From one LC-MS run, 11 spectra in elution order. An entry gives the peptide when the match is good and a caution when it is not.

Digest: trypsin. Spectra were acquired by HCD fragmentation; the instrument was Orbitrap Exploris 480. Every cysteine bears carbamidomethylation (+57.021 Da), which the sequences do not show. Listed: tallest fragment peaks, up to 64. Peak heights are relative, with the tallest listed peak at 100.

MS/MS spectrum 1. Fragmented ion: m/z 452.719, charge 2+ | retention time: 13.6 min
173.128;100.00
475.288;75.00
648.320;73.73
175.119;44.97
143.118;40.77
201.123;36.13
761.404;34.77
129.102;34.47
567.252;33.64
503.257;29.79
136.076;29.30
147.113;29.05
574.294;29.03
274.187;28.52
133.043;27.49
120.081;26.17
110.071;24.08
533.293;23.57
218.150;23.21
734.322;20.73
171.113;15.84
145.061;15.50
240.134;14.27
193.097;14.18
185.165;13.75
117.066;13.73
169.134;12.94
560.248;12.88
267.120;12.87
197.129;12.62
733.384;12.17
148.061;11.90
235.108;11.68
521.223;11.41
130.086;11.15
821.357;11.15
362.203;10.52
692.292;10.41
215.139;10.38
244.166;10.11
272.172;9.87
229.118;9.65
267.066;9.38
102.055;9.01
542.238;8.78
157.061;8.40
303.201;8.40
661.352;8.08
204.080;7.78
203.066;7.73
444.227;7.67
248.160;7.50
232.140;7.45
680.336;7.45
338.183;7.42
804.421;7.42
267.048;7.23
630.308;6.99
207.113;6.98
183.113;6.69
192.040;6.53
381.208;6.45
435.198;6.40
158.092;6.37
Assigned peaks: 133.043 -> C(cam) immonium; 143.118 -> a2; 158.092 -> y1-NH3; 171.113 -> b2; 175.119 -> y1; 274.187 -> y2; 503.257 -> y5; 574.294 -> y6; 734.322 -> y7
Assignment: GLCAGGDVR [good]

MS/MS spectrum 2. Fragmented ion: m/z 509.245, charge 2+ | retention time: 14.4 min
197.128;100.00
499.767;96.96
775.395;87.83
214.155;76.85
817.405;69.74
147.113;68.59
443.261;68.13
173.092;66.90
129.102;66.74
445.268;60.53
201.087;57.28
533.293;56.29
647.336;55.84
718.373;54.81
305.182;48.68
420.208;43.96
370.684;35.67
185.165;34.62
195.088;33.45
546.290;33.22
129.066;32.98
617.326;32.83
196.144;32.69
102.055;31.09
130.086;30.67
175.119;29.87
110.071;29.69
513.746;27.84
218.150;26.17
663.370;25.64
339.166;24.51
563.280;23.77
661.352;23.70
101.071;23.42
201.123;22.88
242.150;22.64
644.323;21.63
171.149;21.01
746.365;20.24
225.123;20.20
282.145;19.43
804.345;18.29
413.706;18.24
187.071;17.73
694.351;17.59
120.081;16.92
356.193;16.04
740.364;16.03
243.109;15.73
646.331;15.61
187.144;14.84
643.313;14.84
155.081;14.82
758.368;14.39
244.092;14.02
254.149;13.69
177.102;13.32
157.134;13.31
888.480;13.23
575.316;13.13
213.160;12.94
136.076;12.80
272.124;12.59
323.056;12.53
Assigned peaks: 102.055 -> E immonium; 173.092 -> a2; 175.119 -> y1; 201.087 -> b2; 272.124 -> b3; 546.290 -> y4; 617.326 -> y5; 746.365 -> y6; 817.405 -> y7
Assignment: AEAEAEIER [good]

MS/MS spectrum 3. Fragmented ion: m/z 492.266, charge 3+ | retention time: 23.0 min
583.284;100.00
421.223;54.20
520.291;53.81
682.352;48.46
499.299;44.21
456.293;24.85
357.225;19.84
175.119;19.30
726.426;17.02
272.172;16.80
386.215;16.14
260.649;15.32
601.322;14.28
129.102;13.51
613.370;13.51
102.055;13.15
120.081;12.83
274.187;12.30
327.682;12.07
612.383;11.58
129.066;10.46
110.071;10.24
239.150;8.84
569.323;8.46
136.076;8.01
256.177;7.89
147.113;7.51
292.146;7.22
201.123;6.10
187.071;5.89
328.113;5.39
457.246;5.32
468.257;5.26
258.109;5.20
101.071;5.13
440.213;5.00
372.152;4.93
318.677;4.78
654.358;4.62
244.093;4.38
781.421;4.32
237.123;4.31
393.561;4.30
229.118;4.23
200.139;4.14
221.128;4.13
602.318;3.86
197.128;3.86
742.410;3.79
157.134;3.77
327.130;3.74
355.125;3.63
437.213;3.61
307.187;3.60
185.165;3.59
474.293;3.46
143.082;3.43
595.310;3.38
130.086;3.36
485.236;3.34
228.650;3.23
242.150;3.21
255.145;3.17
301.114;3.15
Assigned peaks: none
Assignment: not identified
Some peaks fit a peptide that may have been co-isolated: AGENILNPR, charge 2, m/z 492.27; its peaks: 129.066 -> b2; 175.119 -> y1; 258.109 -> b3; 272.172 -> y2; 372.152 -> b4; 386.215 -> y3; 485.236 -> b5; 499.299 -> y4; 612.383 -> y5; 726.426 -> y6

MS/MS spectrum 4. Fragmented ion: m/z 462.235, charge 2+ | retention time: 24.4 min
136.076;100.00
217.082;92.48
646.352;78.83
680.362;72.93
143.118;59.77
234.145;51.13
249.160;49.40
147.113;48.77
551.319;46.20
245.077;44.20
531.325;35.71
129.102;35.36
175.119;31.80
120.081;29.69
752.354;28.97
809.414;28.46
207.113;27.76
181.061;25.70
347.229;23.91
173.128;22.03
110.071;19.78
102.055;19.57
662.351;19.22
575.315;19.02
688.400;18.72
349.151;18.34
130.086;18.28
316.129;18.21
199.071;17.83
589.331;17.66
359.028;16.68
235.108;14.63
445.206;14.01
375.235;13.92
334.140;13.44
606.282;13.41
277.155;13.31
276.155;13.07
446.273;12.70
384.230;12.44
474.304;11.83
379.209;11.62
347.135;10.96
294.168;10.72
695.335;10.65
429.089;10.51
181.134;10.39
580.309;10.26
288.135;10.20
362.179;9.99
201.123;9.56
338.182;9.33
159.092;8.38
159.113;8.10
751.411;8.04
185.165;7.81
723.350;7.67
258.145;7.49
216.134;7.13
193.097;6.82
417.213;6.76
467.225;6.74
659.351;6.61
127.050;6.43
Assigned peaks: 136.076 -> Y immonium; 175.119 -> y1; 375.235 -> y3; 474.304 -> y4; 531.325 -> y5; 751.411 -> y7
Assignment: GDGYGVSLR [fair]

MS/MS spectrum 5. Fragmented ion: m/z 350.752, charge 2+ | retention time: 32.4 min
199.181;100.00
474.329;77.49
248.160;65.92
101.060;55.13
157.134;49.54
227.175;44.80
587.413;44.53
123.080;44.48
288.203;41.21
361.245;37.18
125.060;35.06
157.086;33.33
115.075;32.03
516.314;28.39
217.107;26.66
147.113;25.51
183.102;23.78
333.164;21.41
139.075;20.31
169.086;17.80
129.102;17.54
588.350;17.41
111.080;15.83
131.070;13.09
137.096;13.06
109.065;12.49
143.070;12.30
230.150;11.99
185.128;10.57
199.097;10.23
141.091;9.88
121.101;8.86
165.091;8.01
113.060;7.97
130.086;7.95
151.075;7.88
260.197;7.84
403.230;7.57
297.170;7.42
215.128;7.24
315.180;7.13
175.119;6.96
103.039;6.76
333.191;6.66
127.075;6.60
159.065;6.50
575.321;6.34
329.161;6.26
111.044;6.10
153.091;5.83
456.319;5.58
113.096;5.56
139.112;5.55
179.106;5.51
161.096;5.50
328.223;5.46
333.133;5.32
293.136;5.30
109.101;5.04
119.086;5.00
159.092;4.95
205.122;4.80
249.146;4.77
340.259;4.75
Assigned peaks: none
Assignment: unidentified

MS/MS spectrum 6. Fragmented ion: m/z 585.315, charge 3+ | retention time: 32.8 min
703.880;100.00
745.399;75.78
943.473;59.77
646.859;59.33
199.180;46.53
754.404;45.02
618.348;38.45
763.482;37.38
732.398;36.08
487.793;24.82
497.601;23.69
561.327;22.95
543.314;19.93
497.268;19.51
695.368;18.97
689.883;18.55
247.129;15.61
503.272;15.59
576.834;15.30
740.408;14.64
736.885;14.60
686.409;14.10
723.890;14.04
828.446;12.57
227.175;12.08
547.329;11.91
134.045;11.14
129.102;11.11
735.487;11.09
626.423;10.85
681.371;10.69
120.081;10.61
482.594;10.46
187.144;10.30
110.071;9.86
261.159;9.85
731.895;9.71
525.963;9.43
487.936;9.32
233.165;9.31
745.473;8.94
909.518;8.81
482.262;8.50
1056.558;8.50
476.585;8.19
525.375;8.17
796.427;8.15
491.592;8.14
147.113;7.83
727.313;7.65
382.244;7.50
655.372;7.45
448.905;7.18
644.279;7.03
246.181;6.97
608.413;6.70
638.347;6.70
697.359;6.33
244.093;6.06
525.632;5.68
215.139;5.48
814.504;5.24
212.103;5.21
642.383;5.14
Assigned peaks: none
Assignment: no reliable match

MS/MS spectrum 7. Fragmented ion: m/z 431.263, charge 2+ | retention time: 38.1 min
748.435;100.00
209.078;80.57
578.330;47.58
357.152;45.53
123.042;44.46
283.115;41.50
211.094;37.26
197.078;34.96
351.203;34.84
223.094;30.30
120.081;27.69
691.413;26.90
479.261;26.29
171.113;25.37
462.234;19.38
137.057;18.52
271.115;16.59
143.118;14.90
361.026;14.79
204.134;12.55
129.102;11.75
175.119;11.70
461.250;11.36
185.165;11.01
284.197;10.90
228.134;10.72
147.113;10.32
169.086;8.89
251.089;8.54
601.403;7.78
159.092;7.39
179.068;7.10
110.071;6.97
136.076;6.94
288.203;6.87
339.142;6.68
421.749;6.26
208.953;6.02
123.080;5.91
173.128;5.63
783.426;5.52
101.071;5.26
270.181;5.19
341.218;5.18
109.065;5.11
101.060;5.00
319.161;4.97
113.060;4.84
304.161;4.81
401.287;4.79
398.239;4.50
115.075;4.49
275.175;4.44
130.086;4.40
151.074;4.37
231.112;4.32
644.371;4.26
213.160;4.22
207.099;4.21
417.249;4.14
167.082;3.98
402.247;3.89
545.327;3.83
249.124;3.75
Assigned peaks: 101.071 -> Q immonium; 120.081 -> F immonium; 129.102 -> y1-H2O; 130.086 -> y1-NH3; 143.118 -> a2; 147.113 -> y1; 171.113 -> b2; 204.134 -> y2; 270.181 -> int. GLV; 284.197 -> b3; 341.218 -> int. LVQ; 351.203 -> y3; 398.239 -> int. GLVQ; 461.250 -> y4-H2O; 462.234 -> y4-NH3; 479.261 -> y4; 578.330 -> y5; 691.413 -> y6; 748.435 -> y7
Assignment: LGLVQFGK [firm]

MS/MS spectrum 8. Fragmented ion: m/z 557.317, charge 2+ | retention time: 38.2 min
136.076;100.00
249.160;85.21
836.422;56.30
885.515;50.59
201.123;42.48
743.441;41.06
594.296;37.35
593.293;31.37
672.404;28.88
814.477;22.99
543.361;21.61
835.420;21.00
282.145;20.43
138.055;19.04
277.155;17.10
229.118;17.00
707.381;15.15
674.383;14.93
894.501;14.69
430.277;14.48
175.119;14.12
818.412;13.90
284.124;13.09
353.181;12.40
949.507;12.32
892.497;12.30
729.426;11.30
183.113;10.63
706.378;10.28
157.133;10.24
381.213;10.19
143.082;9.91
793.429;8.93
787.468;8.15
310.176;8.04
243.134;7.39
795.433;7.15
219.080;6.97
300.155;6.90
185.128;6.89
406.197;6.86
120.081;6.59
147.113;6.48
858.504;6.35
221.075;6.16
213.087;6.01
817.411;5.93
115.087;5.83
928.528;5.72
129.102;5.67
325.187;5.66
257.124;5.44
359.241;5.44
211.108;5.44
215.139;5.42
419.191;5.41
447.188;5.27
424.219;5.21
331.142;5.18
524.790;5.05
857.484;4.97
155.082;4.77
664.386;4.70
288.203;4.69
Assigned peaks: 175.119 -> y1; 201.123 -> a2; 211.108 -> b2-H2O; 229.118 -> b2; 282.145 -> b3-H2O; 288.203 -> y2; 300.155 -> b3; 353.181 -> b4-H2O; 424.219 -> b5-H2O; 672.404 -> y6; 743.441 -> y7; 814.477 -> y8; 885.515 -> y9
Assignment: EVAAAALAELR [fair]
Further peaks fit a co-eluting peptide: YIELPDAYK, charge 2, m/z 556.29; its peaks: 147.113 -> y1; 277.155 -> b2; 310.176 -> y2; 381.213 -> y3; 406.197 -> b3; 593.293 -> y5; 706.378 -> y6; 835.420 -> y7

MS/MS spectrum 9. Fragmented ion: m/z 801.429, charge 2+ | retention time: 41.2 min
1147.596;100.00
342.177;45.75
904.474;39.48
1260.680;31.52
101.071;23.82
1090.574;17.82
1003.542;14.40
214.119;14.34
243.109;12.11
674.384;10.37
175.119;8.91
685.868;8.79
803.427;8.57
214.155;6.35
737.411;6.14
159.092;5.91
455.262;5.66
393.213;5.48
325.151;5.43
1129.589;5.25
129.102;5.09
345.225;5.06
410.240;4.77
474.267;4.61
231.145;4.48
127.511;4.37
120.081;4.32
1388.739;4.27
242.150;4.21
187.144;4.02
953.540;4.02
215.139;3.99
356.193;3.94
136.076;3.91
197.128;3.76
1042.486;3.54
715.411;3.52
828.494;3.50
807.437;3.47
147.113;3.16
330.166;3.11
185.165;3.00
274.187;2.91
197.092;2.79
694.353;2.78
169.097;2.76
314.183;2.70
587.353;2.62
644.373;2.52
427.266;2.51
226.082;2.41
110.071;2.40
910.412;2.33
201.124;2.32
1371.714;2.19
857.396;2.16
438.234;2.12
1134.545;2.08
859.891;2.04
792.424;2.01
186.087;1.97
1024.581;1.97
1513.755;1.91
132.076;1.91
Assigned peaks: none
Assignment: unassigned

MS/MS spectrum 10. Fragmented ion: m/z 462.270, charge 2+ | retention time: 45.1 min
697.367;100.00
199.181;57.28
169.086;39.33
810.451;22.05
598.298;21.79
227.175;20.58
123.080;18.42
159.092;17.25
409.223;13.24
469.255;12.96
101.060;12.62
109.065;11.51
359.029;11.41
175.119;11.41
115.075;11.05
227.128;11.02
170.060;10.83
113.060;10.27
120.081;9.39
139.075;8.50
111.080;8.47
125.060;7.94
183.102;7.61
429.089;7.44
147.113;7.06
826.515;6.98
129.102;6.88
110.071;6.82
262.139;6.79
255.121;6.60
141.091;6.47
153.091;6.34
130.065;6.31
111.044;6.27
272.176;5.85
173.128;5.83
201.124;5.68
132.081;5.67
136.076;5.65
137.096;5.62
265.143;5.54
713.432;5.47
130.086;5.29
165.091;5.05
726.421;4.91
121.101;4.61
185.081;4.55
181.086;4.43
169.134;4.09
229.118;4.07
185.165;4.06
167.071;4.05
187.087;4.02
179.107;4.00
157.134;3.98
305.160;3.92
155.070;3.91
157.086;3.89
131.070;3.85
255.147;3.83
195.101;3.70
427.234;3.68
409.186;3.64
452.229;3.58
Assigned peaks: 120.081 -> F immonium; 175.119 -> y1; 199.181 -> a2; 227.175 -> b2; 305.160 -> y2-NH3; 452.229 -> y3-NH3; 469.255 -> y3; 598.298 -> y4; 697.367 -> y5; 810.451 -> y6
Assignment: IIVEFFR [good]

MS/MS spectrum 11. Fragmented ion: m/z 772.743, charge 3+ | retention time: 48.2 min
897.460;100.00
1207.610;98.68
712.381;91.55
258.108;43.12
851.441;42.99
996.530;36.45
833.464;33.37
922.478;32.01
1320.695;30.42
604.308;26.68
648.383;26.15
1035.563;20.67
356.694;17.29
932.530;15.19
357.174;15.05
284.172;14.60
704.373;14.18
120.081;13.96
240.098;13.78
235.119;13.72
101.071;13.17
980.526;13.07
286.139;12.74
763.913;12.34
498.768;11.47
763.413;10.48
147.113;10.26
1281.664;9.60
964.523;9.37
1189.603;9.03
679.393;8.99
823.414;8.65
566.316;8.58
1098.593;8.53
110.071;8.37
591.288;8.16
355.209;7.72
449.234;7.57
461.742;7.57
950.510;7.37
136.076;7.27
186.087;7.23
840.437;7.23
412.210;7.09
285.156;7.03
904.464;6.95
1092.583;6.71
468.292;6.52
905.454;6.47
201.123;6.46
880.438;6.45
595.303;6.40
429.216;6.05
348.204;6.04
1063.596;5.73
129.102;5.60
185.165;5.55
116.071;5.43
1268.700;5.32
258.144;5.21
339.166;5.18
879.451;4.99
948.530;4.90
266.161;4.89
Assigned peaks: none
Assignment: no confident match